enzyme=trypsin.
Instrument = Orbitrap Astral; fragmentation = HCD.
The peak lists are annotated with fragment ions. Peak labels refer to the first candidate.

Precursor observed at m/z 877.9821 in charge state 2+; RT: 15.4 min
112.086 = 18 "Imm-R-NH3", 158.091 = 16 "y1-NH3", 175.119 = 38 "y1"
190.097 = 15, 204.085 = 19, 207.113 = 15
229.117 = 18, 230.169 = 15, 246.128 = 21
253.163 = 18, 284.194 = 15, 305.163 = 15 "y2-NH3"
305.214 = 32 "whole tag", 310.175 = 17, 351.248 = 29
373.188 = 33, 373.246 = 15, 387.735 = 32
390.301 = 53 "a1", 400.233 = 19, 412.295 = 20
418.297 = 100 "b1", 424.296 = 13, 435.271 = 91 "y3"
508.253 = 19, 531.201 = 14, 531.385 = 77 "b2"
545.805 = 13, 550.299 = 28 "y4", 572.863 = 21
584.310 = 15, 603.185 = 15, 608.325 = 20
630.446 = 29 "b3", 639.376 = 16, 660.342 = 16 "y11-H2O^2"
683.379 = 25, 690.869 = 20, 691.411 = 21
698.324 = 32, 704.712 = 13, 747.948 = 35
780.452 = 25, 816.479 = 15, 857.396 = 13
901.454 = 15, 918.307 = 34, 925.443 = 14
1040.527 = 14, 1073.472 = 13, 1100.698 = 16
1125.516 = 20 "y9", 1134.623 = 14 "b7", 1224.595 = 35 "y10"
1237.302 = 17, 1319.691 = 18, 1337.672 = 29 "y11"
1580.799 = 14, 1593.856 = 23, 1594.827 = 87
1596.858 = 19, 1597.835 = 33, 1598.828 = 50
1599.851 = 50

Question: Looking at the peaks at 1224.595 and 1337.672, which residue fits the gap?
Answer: The match is leucine or isoleucine (L/I): gap 113.077, residue mass 113.084.

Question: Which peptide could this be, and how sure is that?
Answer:
  [TMTpro]-LLVAC[Carbamidomethyl]C[Carbamidomethyl]LADIFR, very high

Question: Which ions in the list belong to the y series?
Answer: y1, y3, y4, y9, y10 and y11.

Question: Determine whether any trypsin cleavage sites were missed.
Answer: No.

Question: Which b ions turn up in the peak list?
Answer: b1, b2, b3 and b7.

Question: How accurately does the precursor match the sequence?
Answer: Error in ppm: -2.7 (calculated m/z 877.9845).